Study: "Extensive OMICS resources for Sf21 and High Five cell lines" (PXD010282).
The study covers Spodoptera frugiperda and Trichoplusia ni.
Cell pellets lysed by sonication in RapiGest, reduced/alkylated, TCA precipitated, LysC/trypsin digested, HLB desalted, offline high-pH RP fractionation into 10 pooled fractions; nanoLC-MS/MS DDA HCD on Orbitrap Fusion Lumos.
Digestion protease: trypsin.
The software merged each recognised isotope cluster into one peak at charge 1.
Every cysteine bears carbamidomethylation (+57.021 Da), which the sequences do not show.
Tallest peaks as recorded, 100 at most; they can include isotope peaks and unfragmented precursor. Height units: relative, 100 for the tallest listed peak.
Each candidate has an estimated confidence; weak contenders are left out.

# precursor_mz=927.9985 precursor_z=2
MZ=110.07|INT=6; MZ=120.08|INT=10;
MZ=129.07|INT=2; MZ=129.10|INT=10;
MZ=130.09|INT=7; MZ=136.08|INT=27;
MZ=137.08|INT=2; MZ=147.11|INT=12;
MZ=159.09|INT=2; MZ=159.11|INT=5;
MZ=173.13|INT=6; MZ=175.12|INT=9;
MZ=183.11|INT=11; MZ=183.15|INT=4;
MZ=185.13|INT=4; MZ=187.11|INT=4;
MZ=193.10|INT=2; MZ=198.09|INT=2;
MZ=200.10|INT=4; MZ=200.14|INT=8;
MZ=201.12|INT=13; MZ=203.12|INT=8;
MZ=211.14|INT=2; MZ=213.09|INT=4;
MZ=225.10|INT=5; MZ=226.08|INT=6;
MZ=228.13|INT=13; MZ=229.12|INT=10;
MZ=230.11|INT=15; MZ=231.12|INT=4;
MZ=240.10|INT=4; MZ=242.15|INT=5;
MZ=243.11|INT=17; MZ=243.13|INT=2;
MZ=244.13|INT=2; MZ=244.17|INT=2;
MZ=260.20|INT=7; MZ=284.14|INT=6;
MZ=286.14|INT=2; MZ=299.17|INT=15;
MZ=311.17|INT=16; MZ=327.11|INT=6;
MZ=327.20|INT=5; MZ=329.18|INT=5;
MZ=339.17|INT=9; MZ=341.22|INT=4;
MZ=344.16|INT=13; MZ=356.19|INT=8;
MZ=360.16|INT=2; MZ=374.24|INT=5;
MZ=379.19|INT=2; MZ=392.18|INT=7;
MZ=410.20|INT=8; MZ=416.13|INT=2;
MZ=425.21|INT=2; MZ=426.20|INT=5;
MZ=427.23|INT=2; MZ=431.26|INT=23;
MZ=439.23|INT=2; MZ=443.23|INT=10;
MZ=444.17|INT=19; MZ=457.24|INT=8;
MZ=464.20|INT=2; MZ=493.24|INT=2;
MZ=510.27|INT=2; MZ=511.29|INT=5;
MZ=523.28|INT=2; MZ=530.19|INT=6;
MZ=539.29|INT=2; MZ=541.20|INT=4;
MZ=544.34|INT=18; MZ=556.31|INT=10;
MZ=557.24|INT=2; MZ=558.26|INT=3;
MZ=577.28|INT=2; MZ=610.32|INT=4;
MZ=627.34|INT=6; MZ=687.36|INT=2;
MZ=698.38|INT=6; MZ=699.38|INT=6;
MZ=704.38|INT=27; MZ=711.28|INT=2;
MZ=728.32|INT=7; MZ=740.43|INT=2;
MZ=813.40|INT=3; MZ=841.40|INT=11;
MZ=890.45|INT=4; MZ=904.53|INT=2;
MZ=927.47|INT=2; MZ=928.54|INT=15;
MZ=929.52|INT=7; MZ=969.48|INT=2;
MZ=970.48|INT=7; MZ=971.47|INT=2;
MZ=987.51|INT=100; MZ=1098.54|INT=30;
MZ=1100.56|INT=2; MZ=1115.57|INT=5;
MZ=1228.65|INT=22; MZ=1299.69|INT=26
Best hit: VTQNLALQPWCLGNLK (99%)
Modified residues: only the fixed ones
Formula: C83H135N23O23S
Backbone bonds with an ion: 14 of 15
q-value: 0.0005
Order not shown by the fragments: V1-T2
Identified fragments:
129.10  y1-18
130.09  y1-17
147.11  y1
159.09  imm W
173.13  a2
183.11  b2-18
185.13  internal LA
200.14  internal NL-28
201.12  b2
228.13  internal NL
230.11  internal TQ
231.12  internal TQ M+1
242.15  internal LQ
243.11  internal QN
260.20  y2
284.14  internal PW
299.17  internal NLA
311.17  b3-18
329.18  b3
344.16  internal TQN
356.19  internal QNL
374.24  y3
425.21  b4-18
426.20  b4-17
427.23  internal QNLA
431.26  y4
443.23  b4
444.17  internal PWC
457.24  internal TQNL
539.29  b5-17
544.34  y5
556.31  b5
610.32  b6-17
627.34  b6
687.36  y6-17
698.38  y12-17^2+
704.38  y6
728.32  internal PWCLGN
740.43  b7
890.45  y7
970.48  y8-17
987.51  y8
1098.54  y9-17
1115.57  y9
1228.65  y10
1299.69  y11